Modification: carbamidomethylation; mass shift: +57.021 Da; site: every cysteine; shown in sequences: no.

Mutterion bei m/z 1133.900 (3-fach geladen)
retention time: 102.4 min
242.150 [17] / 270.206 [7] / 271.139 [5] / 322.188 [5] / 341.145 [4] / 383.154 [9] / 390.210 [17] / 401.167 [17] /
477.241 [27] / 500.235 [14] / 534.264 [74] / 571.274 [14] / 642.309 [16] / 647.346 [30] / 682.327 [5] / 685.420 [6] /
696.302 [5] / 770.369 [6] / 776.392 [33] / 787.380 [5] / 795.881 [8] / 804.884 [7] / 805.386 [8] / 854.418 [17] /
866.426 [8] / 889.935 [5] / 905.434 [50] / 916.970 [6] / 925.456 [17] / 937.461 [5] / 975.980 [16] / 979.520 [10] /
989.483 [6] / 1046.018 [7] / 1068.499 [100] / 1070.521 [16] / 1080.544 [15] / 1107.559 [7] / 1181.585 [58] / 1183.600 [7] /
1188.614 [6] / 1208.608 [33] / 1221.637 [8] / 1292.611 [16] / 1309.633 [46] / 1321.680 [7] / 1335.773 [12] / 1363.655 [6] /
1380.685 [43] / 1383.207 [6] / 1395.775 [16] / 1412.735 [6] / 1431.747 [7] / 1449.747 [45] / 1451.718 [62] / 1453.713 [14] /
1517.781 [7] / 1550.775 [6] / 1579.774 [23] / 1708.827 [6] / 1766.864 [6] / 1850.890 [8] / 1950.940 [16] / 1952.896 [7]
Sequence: AAVPGEGAFHGLLTQPSSEVAAQLYEELGSSQR - near certain, 98%
Modifications: none
Elemental formula: C148H231N41O51
Monoisotopic mass: 3398.6743 Da
Explained intensity: 74%
From protein: Cyclic nucleotide-binding domain protein (MXAN_4084, Q1D511)
Residues: 15-47
Organism: Myxococcus xanthus
Precursor neutral mass: 3398.678 Da
Assignments: 242.150 (b3); 271.139 (internal AAQ); 341.145 (internal PGEG); 390.210 (y3); 401.167 (internal PSSE); 477.241 (y4); 500.235 (internal PSSEV); 534.264 (y5); 571.274 (internal PSSEVA); 647.346 (y6); 682.327 (y12-NH3²⁺); 776.392 (y7); 905.434 (y8); 925.456 (b19²⁺); 937.461 (b10); 975.980 (y18²⁺); 1046.018 (b22²⁺); 1068.499 (y9); 1107.559 (b12); 1181.585 (y10); 1292.611 (y11-NH3); 1309.633 (y11); 1321.680 (b14); 1363.655 (y12-NH3); 1380.685 (y12); 1431.747 (b15-H2O); 1449.747 (b15); 1451.718 (y13); 1453.713 (b29-NH3²⁺); 1550.775 (y14); 1579.774 (y30²⁺); 1766.864 (y16); 1950.940 (y18)

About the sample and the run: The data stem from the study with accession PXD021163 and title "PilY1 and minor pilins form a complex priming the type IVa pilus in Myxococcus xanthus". Species sampled: Myxococcus xanthus DK 1622. Conditions of this sample: strain: DK1622 derivative. Protease: trypsin. These spectra were measured on Q Exactive.